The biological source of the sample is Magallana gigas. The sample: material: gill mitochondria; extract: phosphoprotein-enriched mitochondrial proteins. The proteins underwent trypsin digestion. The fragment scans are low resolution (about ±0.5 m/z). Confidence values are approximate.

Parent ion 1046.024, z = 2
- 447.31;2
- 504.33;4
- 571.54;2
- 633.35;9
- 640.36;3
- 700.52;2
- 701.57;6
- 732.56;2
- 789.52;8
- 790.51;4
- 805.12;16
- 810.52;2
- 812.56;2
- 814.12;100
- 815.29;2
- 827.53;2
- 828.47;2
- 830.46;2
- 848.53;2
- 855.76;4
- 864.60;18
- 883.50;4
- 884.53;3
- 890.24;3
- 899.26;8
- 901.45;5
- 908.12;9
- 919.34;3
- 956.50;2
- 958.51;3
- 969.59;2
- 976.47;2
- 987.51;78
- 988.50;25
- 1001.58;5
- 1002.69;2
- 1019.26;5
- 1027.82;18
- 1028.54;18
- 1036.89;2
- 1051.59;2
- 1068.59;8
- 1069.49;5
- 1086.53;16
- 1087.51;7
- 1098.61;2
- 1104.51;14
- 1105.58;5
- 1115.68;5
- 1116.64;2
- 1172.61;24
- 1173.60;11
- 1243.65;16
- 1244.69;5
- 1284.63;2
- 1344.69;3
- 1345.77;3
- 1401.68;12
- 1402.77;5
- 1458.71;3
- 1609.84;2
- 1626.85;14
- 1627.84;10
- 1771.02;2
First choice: YLSTPQGTAGQPTGVETVER
Confidence: almost certain
Lower-ranked matches: none
Modified residues: none; Formula: C89H143N25O33; Calculated mass: 2090.0280 Da; Bonds covered: 12 of 19; Measured neutral mass: 2090.033 Da; Stretches of unproven order: Y1-L2, P5-Q6, P12-T13, G14-V15, T17-R20
Assigned peaks:
- 447.31;2 b4-H2O
- 504.33;4 y4
- 571.54;2 none
- 633.35;9 y5
- 640.36;3 none
- 700.52;2 none
- 701.57;6 y14^2+
- 732.56;2 none
- 789.52;8 y7
- 790.51;4 y7 isotope
- 805.12;16 y16-H2O^2+
- 810.52;2 none
- 812.56;2 none
- 814.12;100 y16^2+
- 815.29;2 none
- 827.53;2 none
- 828.47;2 none
- 830.46;2 b8-H2O
- 848.53;2 b8
- 855.76;4 none
- 864.60;18 y17^2+
- 883.50;4 none
- 884.53;3 none
- 890.24;3 none
- 899.26;8 none
- 901.45;5 b9-H2O
- 908.12;9 y18^2+
- 919.34;3 b9
- 956.50;2 none
- 958.51;3 b10-H2O
- 969.59;2 y9-H2O
- 976.47;2 b10
- 987.51;78 y9
- 988.50;25 y9 isotope
- 1001.58;5 none
- 1002.69;2 none
- 1019.26;5 none
- 1027.82;18 none
- 1028.54;18 none
- 1036.89;2 none
- 1051.59;2 none
- 1068.59;8 none
- 1069.49;5 none
- 1086.53;16 b11-H2O
- 1087.51;7 none
- 1098.61;2 y10-NH3
- 1104.51;14 b11
- 1105.58;5 b11 isotope
- 1115.68;5 y10
- 1116.64;2 y10 isotope
- 1172.61;24 y11
- 1173.60;11 y11 isotope
- 1243.65;16 y12
- 1244.69;5 y12 isotope
- 1284.63;2 b13-H2O
- 1344.69;3 y13
- 1345.77;3 y13 isotope
- 1401.68;12 y14
- 1402.77;5 y14 isotope
- 1458.71;3 b15
- 1609.84;2 y16-NH3
- 1626.85;14 y16
- 1627.84;10 y16 isotope
- 1771.02;2 none